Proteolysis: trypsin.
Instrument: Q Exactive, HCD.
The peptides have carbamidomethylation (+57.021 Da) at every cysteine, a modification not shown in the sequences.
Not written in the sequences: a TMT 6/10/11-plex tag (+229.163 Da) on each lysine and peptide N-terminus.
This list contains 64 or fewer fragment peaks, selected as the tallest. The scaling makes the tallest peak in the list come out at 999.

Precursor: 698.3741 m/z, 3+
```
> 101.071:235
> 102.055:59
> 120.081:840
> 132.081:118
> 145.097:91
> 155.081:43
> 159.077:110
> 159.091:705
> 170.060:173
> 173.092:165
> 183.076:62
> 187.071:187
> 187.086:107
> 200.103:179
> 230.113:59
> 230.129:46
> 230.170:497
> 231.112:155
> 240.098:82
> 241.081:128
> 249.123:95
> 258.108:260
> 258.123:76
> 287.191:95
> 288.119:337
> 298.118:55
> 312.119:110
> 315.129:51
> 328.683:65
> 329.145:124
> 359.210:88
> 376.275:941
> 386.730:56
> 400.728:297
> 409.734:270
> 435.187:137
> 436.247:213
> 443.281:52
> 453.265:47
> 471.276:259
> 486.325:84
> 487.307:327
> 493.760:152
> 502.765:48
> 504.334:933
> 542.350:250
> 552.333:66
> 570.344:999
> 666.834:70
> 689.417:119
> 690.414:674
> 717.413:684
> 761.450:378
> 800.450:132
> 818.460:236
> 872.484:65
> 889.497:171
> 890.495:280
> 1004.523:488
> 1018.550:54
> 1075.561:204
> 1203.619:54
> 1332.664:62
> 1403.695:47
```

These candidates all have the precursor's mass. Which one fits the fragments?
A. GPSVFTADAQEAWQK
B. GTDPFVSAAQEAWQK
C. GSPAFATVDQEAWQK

Candidate A, GPSVFTADAQEAWQK.

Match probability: 99%
Ion assignments: immonium Q 101.071 | immonium E 102.055 | immonium F 120.081 | internal TA-CO 145.097 | internal TA-H2O 155.081 | internal AD-CO 159.077 | immonium W 159.091 | internal TA 173.092 | internal AD 187.071 | internal AQ 200.103 | internal QE-CO 230.113 | internal AW-CO 230.129 | cleaved tag 230.170 | internal FT-H2O 231.112 | internal QE-H2O 240.098 | internal FT 249.123 | internal QE 258.108 | internal AW 258.123 | b1 287.191 | internal TAD 288.119 | internal DAQ 315.129 | internal AQE 329.145 | y1 376.275 | internal FTAD 435.187 | a3 443.281 | b3-H2O 453.265 | b3 471.276 | y2-H2O 486.325 | y2-NH3 487.307 | y2 504.334 | a4 542.350 | b4-H2O 552.333 | b4 570.344 | a5 689.417 | y3 690.414 | b5 717.413 | y4 761.450 | b6-H2O 800.450 | b6 818.460 | y5-H2O 872.484 | b7 889.497 | y5 890.495 | b8 1004.523 | y6 1018.550 | b9 1075.561 | b10 1203.619 | b11 1332.664 | b12 1403.695